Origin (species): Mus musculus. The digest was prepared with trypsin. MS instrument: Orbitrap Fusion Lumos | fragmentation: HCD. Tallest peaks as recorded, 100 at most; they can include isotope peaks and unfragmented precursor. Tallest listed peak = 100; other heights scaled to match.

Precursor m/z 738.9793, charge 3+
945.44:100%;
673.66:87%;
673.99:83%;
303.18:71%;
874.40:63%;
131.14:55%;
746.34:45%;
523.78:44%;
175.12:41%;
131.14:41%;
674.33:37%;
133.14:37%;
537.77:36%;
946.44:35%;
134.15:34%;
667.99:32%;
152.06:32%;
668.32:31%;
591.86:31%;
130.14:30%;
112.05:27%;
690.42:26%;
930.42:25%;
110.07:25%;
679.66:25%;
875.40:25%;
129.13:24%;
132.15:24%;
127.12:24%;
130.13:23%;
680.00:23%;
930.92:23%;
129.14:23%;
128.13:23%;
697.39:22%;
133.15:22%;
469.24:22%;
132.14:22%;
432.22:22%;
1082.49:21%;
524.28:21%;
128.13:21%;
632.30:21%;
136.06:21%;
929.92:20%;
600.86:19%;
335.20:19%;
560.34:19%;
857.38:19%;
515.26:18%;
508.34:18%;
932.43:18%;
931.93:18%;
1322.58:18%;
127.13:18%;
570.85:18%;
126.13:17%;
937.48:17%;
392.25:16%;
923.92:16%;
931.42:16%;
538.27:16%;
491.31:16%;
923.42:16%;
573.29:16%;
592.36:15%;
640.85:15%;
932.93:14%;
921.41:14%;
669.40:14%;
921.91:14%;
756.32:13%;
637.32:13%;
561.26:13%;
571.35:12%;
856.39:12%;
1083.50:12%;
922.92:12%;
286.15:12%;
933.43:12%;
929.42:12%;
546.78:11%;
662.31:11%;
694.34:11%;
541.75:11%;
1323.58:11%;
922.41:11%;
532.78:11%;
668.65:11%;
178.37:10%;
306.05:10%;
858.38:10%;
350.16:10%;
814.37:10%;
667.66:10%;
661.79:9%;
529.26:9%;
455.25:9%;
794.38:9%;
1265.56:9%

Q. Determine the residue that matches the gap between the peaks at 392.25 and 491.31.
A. For a gap of 99.06, the match is valine (V), with residue mass 99.07.

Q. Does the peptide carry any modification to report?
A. Yes: a TMTpro tag on the N-terminus, phosphorylation on S3 and phosphorylation on S6.

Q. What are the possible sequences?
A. [TMTpro]-SVS[Phospho]HGS[Phospho]NHAQNAEEQR
Match probability: 0.99

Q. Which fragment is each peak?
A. 945.44 = y8, 303.18 = y2, 874.40 = y7, 131.14 = reporter, 746.34 = y6, 175.12 = y1, 131.14 = reporter, 133.14 = reporter, 946.44 = y8 M+1, 134.15 = reporter, 130.14 = reporter, 110.07 = immonium H, 875.40 = y7 M+1, 129.13 = reporter, 132.15 = reporter, 127.12 = reporter, 130.13 = reporter, 129.14 = reporter, 128.13 = reporter, 697.39 = b4-98, 133.15 = reporter, 132.14 = reporter, 432.22 = y3, 1082.49 = y9, 128.13 = reporter, 632.30 = y5, 560.34 = b3-98, 857.38 = y7-17, 1322.58 = y12-98, 127.13 = reporter, 126.13 = reporter, 392.25 = b1, 491.31 = b2, 921.41 = b6-98, 561.26 = y4, 856.39 = y7-18, 1083.50 = y9 M+1, 286.15 = y2-17, 541.75 = y9^2, 1323.58 = y12-98 M+1, 922.41 = b6-98 M+1, 858.38 = y7-17 M+1, 661.79 = y12-98^2, 1265.56 = y11-98

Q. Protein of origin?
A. Protein PRRC2C (Prrc2c, Q3TLH4), residues 899 to 914.

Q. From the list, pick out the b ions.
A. b1 and b2.

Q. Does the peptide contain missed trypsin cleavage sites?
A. Zero.